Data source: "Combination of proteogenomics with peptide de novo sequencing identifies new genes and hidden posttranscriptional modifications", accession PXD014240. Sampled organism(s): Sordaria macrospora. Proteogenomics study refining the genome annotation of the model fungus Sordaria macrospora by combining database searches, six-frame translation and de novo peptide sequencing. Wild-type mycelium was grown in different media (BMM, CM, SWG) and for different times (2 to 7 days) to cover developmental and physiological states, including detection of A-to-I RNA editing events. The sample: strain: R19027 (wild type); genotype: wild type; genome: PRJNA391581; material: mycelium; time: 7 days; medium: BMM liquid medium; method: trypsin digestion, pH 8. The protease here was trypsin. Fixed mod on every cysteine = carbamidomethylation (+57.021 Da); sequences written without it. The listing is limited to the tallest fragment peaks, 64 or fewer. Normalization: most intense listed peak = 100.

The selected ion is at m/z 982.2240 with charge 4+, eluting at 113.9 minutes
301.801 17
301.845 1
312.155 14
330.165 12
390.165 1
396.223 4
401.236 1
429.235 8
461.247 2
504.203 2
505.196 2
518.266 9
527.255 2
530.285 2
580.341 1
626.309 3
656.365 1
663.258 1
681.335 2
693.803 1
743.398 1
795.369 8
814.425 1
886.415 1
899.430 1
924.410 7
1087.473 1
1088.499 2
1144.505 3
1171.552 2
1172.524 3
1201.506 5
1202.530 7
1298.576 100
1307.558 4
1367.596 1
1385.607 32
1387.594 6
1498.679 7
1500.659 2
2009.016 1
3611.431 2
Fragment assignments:
* 461.247 = y(4)
* 518.266 = y(5) +G
* 681.335 = y(6) +Y
* 795.369 = y(7) +N
* 924.410 = y(8) +E
* 1087.473 = y(9) +Y
* 1144.505 = y(10) +G
* 1201.506 = y(11) +G
* 1298.576 = y(12) +P
* 1385.607 = y(13) +S
* 1498.679 = y(14) +L
* 330.165 = b(3) +DTL
* 429.235 = b(4) +V
* 530.285 = b(5) +T
* 1367.596 = y(13)-H2O
* 312.155 = b(3)-H2O
* 626.309 = b(6)-H2O
* 886.415 = b(8)-H2O
* 1202.530 = b(11)-NH3
* 401.236 = a(4)
* 390.165 = int PYE
* 396.223 = int PIAN
* 580.341 = int PIANLA
* 663.258 = int PYEDAS
Peptide call: DTLVTNPYEDASPIANLAGLGDSLLSPGGYENYGNATR (90%)
Elemental formula: C170H261N45O62
Bond coverage: 14 of 37
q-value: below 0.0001
Protein: Uncharacterized protein (SMACR_07833, A0A8S8ZLC6)
Organism: Sordaria macrospora
Precursor neutral mass: 3924.867 Da